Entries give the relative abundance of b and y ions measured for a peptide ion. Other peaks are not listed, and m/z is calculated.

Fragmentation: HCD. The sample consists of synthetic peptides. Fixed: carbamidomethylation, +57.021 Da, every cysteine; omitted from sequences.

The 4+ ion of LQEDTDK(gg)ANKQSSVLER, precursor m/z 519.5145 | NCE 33
m/z 175.119 (I=20.0) "y1"
m/z 209.126 (I=2.0) "y3 2+"
m/z 242.150 (I=38.0) "b2"
m/z 258.661 (I=2.0) "y4 2+"
m/z 304.162 (I=17.0) "y2"
m/z 371.193 (I=6.0) "b3"
m/z 409.722 (I=1.0) "y7 2+"
m/z 417.246 (I=75.0) "y3"
m/z 486.219 (I=4.0) "b4"
m/z 508.238 (I=5.0) "b8 2+"
m/z 516.314 (I=49.0) "y4"
m/z 530.791 (I=7.0) "y9 2+"
m/z 565.260 (I=1.0) "b9 2+"
m/z 568.955 (I=1.0) "y14 3+"
m/z 603.346 (I=62.0) "y5"
m/z 611.969 (I=4.0) "y15 3+"
m/z 654.656 (I=2.0) "y16 3+"
m/z 687.378 (I=7.0) "y11 2+"
m/z 690.378 (I=100.0) "y6"
m/z 702.294 (I=2.0) "b6"
m/z 744.892 (I=6.0) "y12 2+"
m/z 795.416 (I=8.0) "y13 2+"
m/z 818.437 (I=25.0) "y7"
m/z 852.929 (I=11.0) "y14 2+"
m/z 917.451 (I=2.0) "y15 2+"
m/z 1060.575 (I=2.0) "y9"

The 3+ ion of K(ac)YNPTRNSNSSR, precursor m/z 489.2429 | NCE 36
m/z 175.119 (I=10.0) "y1"
m/z 262.151 (I=2.0) "y2"
m/z 334.176 (I=10.0) "b2"
m/z 349.183 (I=3.0) "y3"
m/z 410.705 (I=4.0) "y7 2+"
m/z 448.219 (I=6.0) "b3"
m/z 461.228 (I=4.0) "y8 2+"
m/z 463.226 (I=3.0) "y4"
m/z 502.251 (I=1.0) "b8 2+"
m/z 509.755 (I=81.0) "y9 2+"
m/z 550.258 (I=8.0) "y5"
m/z 559.273 (I=3.0) "b9 2+"
m/z 566.776 (I=100.0) "y10 2+"
m/z 648.308 (I=73.0) "y11 2+"
m/z 664.301 (I=10.0) "y6"

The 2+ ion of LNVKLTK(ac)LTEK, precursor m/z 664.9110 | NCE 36
m/z 147.113 (I=19.0) "y1"
m/z 228.134 (I=100.0) "b2"
m/z 276.155 (I=8.0) "y2"
m/z 327.203 (I=11.0) "b3"
m/z 377.203 (I=22.0) "y3"
m/z 420.271 (I=2.0) "b7 2+"
m/z 455.298 (I=5.0) "b4"
m/z 490.287 (I=15.0) "y4"
m/z 501.813 (I=17.0) "y8 2+"
m/z 527.337 (I=2.0) "b9 2+"
m/z 551.348 (I=8.0) "y9 2+"
m/z 568.382 (I=10.0) "b5"
m/z 608.369 (I=8.0) "y10 2+"
m/z 660.393 (I=15.0) "y5"
m/z 669.429 (I=3.0) "b6"
m/z 761.440 (I=40.0) "y6"
m/z 839.535 (I=7.0) "b7"
m/z 874.524 (I=61.0) "y7"
m/z 952.619 (I=2.0) "b8"
m/z 1002.619 (I=40.0) "y8"
m/z 1101.688 (I=13.0) "y9"
m/z 1215.731 (I=2.0) "y10"

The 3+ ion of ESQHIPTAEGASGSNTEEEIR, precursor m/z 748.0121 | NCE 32
m/z 175.119 (I=26.7) "y1"
m/z 217.082 (I=3.3) "b2"
m/z 288.203 (I=31.7) "y2"
m/z 417.246 (I=18.3) "y3"
m/z 432.714 (I=10.0) "b8 2+"
m/z 445.714 (I=5.0) "y7 2+"
m/z 482.199 (I=43.3) "b4"
m/z 497.235 (I=6.7) "b9 2+"
m/z 525.746 (I=30.0) "b10 2+"
m/z 546.288 (I=30.0) "y4"
m/z 561.265 (I=15.0) "b11 2+"
m/z 595.283 (I=100.0) "b5"
m/z 675.331 (I=41.7) "y5"
m/z 776.378 (I=50.0) "y6"
m/z 793.384 (I=10.0) "b7"
m/z 864.421 (I=18.3) "b8"
m/z 890.421 (I=43.3) "y7"
m/z 977.453 (I=41.7) "y8"
m/z 993.464 (I=15.0) "b9"
m/z 1034.475 (I=78.3) "y9"
m/z 1050.485 (I=18.3) "b10"
m/z 1121.522 (I=80.0) "b11"
m/z 1192.544 (I=10.0) "y11"
m/z 1208.554 (I=5.0) "b12"
m/z 1249.566 (I=13.3) "y12"

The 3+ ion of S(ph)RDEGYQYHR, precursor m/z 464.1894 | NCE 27
m/z 156.593 (I=6.0) "y2 2+"
m/z 175.119 (I=22.0) "y1"
m/z 238.124 (I=13.0) "y3 2+"
m/z 302.154 (I=9.0) "y4 2+"
m/z 312.178 (I=35.0) "y2"
m/z 383.685 (I=6.0) "y5 2+"
m/z 394.634 (I=2.0) "b6 2+"
m/z 412.196 (I=6.0) "y6 2+"
m/z 439.134 (I=2.0) "b3"
m/z 475.241 (I=100.0) "y3"
m/z 476.717 (I=3.0) "y7 2+"
m/z 534.231 (I=2.0) "y8 2+"
m/z 568.176 (I=4.0) "b4"
m/z 603.300 (I=51.0) "y4"
m/z 625.198 (I=35.0) "b5"
m/z 766.363 (I=3.0) "y5"
m/z 788.261 (I=12.0) "b6"
m/z 823.385 (I=2.0) "y6"
m/z 916.320 (I=4.0) "b7"
m/z 1079.383 (I=1.0) "b8"

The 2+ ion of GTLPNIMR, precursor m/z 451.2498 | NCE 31
m/z 159.076 (I=4.0) "b2"
m/z 175.119 (I=6.0) "y1"
m/z 306.159 (I=4.0) "y2"
m/z 315.673 (I=40.0) "y5 2+"
m/z 372.215 (I=4.0) "y6 2+"
m/z 419.243 (I=5.0) "y3"
m/z 533.286 (I=15.0) "y4"
m/z 630.339 (I=100.0) "y5"
m/z 743.423 (I=10.0) "y6"

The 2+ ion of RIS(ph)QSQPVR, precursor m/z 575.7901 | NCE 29
m/z 175.119 (I=90.0) "y1"
m/z 270.192 (I=40.0) "b2"
m/z 371.240 (I=99.0) "y3"
m/z 586.331 (I=47.0) "y5"
m/z 714.389 (I=100.0) "y6"
m/z 780.340 (I=41.0) "b6"
m/z 881.388 (I=28.0) "y7"
m/z 976.461 (I=32.0) "b8"

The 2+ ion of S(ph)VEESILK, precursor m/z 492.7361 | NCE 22
m/z 147.113 (I=13.0) "y1"
m/z 260.197 (I=10.0) "y2"
m/z 267.074 (I=4.0) "b2"
m/z 359.703 (I=7.0) "y6 2+"
m/z 373.281 (I=2.0) "y3"
m/z 396.117 (I=2.0) "b3"
m/z 409.237 (I=2.0) "y7 2+"
m/z 460.313 (I=10.0) "y4"
m/z 589.356 (I=26.0) "y5"
m/z 718.398 (I=100.0) "y6"
m/z 817.467 (I=10.0) "y7"

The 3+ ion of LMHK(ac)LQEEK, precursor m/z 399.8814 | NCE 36
m/z 147.113 (I=100.0) "y1"
m/z 245.132 (I=2.0) "b2"
m/z 276.155 (I=53.0) "y2"
m/z 276.652 (I=6.0) "b4 2+"
m/z 382.191 (I=52.0) "b3"
m/z 405.198 (I=22.0) "y3"
m/z 477.256 (I=40.0) "y7 2+"
m/z 533.257 (I=18.0) "y4"
m/z 542.776 (I=8.0) "y8 2+"
m/z 552.296 (I=61.0) "b4"
m/z 646.341 (I=40.0) "y5"
m/z 665.380 (I=8.0) "b5"
m/z 816.446 (I=44.0) "y6"
m/z 953.505 (I=7.0) "y7"

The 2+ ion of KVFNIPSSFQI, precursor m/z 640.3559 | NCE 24
m/z 132.102 (I=7.0) "y1"
m/z 228.171 (I=3.0) "b2"
m/z 260.160 (I=19.0) "y2"
m/z 407.229 (I=4.0) "y3"
m/z 437.245 (I=1.0) "b8 2+"
m/z 489.282 (I=4.0) "b4"
m/z 494.261 (I=2.0) "y4"
m/z 510.779 (I=4.0) "b9 2+"
m/z 574.809 (I=23.0) "b10 2+"
m/z 581.293 (I=2.0) "y5"
m/z 602.366 (I=100.0) "b5"
m/z 678.346 (I=83.0) "y6"
m/z 699.419 (I=4.0) "b6"
m/z 786.451 (I=7.0) "b7"
m/z 791.430 (I=5.0) "y7"
m/z 873.483 (I=23.0) "b8"
m/z 905.473 (I=2.0) "y8"
m/z 1020.551 (I=36.0) "b9"
m/z 1052.541 (I=2.0) "y9"
m/z 1148.610 (I=13.0) "b10"